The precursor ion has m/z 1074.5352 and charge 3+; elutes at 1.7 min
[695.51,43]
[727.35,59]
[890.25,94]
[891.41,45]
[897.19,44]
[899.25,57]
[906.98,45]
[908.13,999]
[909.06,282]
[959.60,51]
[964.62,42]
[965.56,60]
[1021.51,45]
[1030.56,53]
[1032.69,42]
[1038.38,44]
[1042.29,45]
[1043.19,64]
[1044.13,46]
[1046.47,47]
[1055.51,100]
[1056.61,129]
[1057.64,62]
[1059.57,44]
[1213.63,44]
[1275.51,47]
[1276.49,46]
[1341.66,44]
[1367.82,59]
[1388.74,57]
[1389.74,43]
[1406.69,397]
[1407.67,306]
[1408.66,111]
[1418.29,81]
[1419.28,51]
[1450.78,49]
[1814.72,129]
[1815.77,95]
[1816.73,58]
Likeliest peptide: VGTGATGDIATVHLLPPTLMAQWYFGDSSSK with an M+1 precursor (prob. 85%)
Calculated monoisotopic mass: 3219.5911 Da
Explained intensity: 50%
Bonds covered: 7 of 30
Neutral mass: 3220.584 Da (M+1 peak)
Fragment matches: [(727.35, "y7"), (890.25, "y8"), (891.41, "y8 iso1"), (908.13, "b19^2 or y16^2"), (1275.51, "y11"), (1276.49, "y11 iso1"), (1367.82, "y25^2"), (1406.69, "b15 or y12"), (1418.29, "y26^2"), (1450.78, "b28^2"), (1814.72, "y16"), (1815.77, "y16 iso1")]

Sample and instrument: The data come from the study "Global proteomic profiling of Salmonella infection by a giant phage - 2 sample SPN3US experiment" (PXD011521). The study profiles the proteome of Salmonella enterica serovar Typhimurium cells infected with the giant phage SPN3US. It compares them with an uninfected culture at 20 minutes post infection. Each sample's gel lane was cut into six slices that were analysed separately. The protein sample was treated with trypsin for digestion. The peptides were measured on LTQ Orbitrap Velos. The fragment scans are low resolution (about ±0.5 m/z).